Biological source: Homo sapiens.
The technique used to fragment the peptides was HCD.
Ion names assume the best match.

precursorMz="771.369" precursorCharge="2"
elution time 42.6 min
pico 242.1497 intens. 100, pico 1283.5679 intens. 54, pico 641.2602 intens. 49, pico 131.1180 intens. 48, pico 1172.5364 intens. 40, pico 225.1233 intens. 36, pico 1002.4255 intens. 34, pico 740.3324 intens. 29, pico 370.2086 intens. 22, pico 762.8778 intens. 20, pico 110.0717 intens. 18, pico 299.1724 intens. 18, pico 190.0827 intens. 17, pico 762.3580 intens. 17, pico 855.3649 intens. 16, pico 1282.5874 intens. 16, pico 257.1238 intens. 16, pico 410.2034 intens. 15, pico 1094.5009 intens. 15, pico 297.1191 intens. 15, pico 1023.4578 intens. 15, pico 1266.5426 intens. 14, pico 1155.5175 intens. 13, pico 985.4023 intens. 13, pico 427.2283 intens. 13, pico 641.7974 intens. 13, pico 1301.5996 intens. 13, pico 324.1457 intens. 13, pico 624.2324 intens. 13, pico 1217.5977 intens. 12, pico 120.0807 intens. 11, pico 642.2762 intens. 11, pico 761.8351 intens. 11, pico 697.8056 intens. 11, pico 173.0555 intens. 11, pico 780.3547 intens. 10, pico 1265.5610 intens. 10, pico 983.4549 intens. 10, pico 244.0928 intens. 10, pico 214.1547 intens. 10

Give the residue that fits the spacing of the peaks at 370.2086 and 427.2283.
The observed gap, 57.0197, agrees with the residue mass of glycine (G), 57.0215.

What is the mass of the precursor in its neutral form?
1540.723 Da. Working: subtract the proton mass 1.00728 from the m/z, then multiply by 2.

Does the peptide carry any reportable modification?
No, none.

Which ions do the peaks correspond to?
y2+ +NG at 190.0827 | y6+ at 641.2602 | y7+ +V at 740.3324 | y8+ +D at 855.3649 | y9+ +F at 1002.4255 | y11+ +GL at 1172.5364 | b2+ +IQ at 242.1497 | b3+ +Q at 370.2086 | b4+ +G at 427.2283 | y2-NH3+ at 173.0555 | y3-NH3+ at 244.0928 | y6-NH3+ at 624.2324 | y9-NH3+ at 985.4023 | y11-NH3+ at 1155.5175 | y12-H2O+ at 1282.5874 | y12-NH3+ at 1283.5679 | y12-H2O++ at 641.7974 | y12-NH3++ at 642.2762 | b2-NH3+ at 225.1233 | b4-NH3+ at 410.2034 | a2+ at 214.1547 | prec-H2O++ at 762.3580 | QQ internal at 257.1238 | QGL internal at 299.1724 | Imm-H at 110.0717 | Imm-F at 120.0807

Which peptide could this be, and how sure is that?
  IQQGLFDVHNEANG (very high)